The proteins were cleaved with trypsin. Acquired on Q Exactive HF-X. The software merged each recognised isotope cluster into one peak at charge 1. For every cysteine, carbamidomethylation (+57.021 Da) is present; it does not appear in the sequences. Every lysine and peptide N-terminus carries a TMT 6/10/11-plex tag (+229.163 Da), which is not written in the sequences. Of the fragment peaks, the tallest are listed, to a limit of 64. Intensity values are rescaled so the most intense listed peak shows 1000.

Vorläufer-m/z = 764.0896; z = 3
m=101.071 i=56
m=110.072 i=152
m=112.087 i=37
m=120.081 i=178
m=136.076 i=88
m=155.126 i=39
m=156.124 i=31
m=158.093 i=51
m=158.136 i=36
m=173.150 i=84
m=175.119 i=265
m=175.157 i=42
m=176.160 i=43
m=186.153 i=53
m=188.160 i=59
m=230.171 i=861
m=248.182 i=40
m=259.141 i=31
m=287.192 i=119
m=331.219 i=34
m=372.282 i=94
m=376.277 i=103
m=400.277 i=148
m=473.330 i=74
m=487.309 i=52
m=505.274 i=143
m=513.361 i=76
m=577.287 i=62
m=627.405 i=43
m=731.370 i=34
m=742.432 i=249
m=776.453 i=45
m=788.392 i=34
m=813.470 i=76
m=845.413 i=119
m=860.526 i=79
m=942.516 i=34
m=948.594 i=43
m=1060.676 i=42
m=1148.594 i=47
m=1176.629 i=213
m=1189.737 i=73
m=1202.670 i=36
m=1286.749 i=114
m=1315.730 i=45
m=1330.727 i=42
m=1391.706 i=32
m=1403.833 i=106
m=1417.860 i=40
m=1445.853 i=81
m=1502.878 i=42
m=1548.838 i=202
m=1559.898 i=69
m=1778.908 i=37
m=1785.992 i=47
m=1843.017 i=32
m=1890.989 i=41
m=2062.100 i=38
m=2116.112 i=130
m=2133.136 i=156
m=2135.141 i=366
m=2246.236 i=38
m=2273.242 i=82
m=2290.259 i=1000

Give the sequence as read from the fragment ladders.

At charge 3+, a precursor m/z of 764.0896 gives a neutral mass of 2289.247 Da.

y ions: C-terminus first, starting mass water plus a proton (19.018):
y1 175.119: +156.101 = R
y 505.274: +330.155 = a stretch that the mass alone does not identify
y 731.370: +226.096 = a gap that could be E + P
y 788.392: +57.022 = G
y 845.413: +57.021 = G
y 1202.670: +357.257 = K(+229.16)
y 1330.727: +128.057 = Q
y 1548.838: +218.111 = a gap that could be A + F
y 1890.989: +342.151 = a stretch that the mass alone does not identify
Final y -> MH+: 399.27 = a gap that could be A + V, or G + L/I, after taking off the terminal +229.16

Take a proton (1.007) as the start and read the b series from the N-terminus:
b1 287.192: +286.185 = G with the terminal +229.16
b2 400.277: +113.085 = L/I
b3 513.361: +113.084 = L/I
b4 627.405: +114.044 = N
b5 742.432: +115.027 = D
b6 813.470: +71.038 = A
b 1445.853: +632.383 = a stretch that the mass alone does not identify
b 1502.878: +57.025 = G
b 1559.898: +57.020 = G
b 1785.992: +226.094 = a gap that could be E + P
b 1843.017: +57.025 = G

Joining the ladders at b 813.470 and y 1330.727: 147.06 = F
Joining the ladders at b 1843.017 and y 175.119: 273.13 = a gap that could be C(+57.02) + L/I, or S + W

These steps get as far as GLLNDAFQKGG(226.094 Da)G(273.13 Da)R, leaving the gaps open. L is written for L/I.

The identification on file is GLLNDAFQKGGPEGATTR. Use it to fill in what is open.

The gap of 226.094 is PE, calculated 226.095.
The gap of 273.13 is ATT, calculated 273.132.
The peptide's calculated mass is 2289.248 Da.

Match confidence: very strong
Peaks accounted for: imm(Q) (101.071), imm(R-NH3) (112.087), imm(F) (120.081), y1-NH3 (158.093), y1 (175.119), intact tag (230.171), y2-NH3 (259.141), b1 (287.192), a2 (372.282), b2 (400.277), y5 (505.274), b3 (513.361), b4 (627.405), y7 (731.370), b5 (742.432), y8 (788.392), b6 (813.470), y9 (845.413), y10 (1202.670), y11 (1330.727), a9 (1417.860), b9 (1445.853), b10 (1502.878), y13 (1548.838), b11 (1559.898), b13 (1785.992), b14 (1843.017), y16 (1890.989), parent (2290.259)